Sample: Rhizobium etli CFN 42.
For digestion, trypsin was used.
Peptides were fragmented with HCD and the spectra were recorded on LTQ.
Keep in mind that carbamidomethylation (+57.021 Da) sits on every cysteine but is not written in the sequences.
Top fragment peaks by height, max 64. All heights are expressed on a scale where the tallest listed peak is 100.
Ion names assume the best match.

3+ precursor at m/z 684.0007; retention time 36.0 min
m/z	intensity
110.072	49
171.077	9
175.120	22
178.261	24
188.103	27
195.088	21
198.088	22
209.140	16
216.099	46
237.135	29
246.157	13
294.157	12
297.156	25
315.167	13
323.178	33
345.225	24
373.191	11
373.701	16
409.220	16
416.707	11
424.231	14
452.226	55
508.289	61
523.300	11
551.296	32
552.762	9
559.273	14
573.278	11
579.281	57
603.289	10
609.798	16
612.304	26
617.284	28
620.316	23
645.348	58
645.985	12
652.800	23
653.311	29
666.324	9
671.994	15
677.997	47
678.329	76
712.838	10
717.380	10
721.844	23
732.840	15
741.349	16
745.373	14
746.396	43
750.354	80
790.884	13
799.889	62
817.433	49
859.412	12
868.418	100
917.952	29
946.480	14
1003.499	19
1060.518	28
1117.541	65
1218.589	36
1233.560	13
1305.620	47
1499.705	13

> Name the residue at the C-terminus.
That is arginine (R).

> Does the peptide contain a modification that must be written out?
No, there is none to report.

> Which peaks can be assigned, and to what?
175.120 = y(1); 246.157 = y(2); 345.225 = y(3); 508.289 = y(4); 645.348 = y(5); 323.178 = y(5)^2; 746.396 = y(6); 373.701 = y(6)^2; 817.433 = y(7); 409.220 = y(7)^2; 946.480 = y(8); 1003.499 = y(9); 1060.518 = y(10); 1117.541 = y(11); 559.273 = y(11)^2; 1218.589 = y(12); 609.798 = y(12)^2; 1305.620 = y(13); 653.311 = y(13)^2; 721.844 = y(14)^2; 1499.705 = y(15); 750.354 = y(15)^2; 799.889 = y(16)^2; 868.418 = y(17)^2; 579.281 = y(17)^3; 917.952 = y(18)^2; 612.304 = y(18)^3; 645.985 = y(19)^3; 216.099 = b(2); 315.167 = b(3); 452.226 = b(4); 551.296 = b(5); 745.373 = b(7); 373.191 = b(7)^2; 416.707 = b(8)^2; 552.762 = b(12)^2; 1233.560 = b(13); 617.284 = b(13)^2; 652.800 = b(14)^2; 712.838 = y(14)-H2O^2; 741.349 = y(15)-H2O^2; 790.884 = y(16)-H2O^2; 859.412 = y(17)-H2O^2; 198.088 = b(2)-H2O; 297.156 = b(3)-H2O; 188.103 = a(2); 424.231 = a(4); 523.300 = a(5); 717.380 = a(7); 677.997 = parent-H2O^3; 678.329 = parent-NH3^3; 195.088 = internal GH; 209.140 = internal VH-CO; 237.135 = internal VH; 294.157 = internal HVG; 110.072 = Imm-H

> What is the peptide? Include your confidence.
NTVHVGHSTGGGEATHYVAR
Confidence: 99%